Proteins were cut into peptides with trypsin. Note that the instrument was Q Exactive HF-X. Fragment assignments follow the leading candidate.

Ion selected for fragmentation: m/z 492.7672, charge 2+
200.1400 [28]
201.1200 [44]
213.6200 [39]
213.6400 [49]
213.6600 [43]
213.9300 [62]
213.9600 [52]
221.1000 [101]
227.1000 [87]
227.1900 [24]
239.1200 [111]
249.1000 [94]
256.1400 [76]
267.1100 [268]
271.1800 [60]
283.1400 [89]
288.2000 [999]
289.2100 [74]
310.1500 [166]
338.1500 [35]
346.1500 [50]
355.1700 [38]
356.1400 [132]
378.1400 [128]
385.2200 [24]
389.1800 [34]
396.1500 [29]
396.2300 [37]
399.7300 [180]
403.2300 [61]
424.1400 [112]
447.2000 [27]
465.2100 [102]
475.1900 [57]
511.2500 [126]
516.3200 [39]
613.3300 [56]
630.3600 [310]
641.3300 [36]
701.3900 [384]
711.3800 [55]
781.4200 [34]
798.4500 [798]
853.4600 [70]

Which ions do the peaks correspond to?
288.2000 [y2], 403.2300 [y3], 516.3200 [y4], 630.3600 [y5], 701.3900 [y6], 798.4500 [y7], 399.7300 [y7^2+], 355.1700 [b3], 271.1800 [y2-17], 385.2200 [y3-18], 613.3300 [y5-17], 781.4200 [y7-17], 256.1400 [a2], 283.1400 [internal-PAN], 511.2500 [internal-PANLD]

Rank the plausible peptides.
#1 WPANLDLR [99%]

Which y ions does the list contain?
y2, y3, y4, y5, y6 and y7.

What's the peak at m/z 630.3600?
m/z 630.3600 represents y5, namely the last 5 residues (NLDLR), charge 1+.

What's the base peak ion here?
The peak at m/z 288.2000 is assigned to y2, which represents the last 2 residues (LR), charge 1+.

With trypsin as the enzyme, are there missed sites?
No.